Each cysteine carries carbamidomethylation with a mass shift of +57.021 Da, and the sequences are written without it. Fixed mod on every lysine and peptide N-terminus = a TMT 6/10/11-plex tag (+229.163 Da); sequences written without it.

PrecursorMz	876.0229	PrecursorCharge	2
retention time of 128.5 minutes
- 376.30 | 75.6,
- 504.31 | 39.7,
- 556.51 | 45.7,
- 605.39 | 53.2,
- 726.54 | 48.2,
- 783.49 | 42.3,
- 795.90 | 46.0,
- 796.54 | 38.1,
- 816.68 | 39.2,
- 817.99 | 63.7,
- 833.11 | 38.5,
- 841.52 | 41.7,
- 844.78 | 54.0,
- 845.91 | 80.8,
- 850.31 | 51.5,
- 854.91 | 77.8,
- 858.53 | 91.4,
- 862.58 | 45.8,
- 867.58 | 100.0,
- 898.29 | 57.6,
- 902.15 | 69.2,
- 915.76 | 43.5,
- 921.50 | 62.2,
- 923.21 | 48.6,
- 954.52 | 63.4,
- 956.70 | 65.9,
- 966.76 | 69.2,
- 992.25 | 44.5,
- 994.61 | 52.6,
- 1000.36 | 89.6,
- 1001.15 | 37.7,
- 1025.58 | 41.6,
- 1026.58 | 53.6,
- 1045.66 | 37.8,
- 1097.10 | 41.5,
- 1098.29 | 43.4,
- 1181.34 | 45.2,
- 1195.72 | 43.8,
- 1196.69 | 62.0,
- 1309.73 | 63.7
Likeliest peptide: NVIAVLEEFMK
Certainty: 90%
Modifications: only the fixed ones
Elemental formula: C75[13C]8H137N15[15N]2O21S
Precursor mass error: +11.9 ppm
Matched intensity: 13%
Cleavages seen: 4 of 10
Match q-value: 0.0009
From protein: Protein Njmu-R1 (C17orf75, Q9HAS0)
Observed mass: 1750.031 Da
Order not fixed by the main ion series: N1-I3, A4-V5, L6-E7, E8-M10
Interpreted peaks:
376.30  y1+
783.49  y4+
1025.58  y6+
1195.72  y8+
556.51  b3+
726.54  b5+

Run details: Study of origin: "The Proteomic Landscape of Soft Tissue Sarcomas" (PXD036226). The sample analysed here came from Homo sapiens. Conditions of this sample: material: formalin-fixed paraffin-embedded tumour tissue; clinical group: soft tissue sarcoma; mixed: 10 sarcoma patient samples plus pooled reference; fraction: high-pH fraction 04. Digestion enzyme: trypsin. Recorded with CID fragmentation (instrument: Orbitrap Fusion Lumos). Low-resolution MS/MS; allow 0.5 m/z on fragment masses.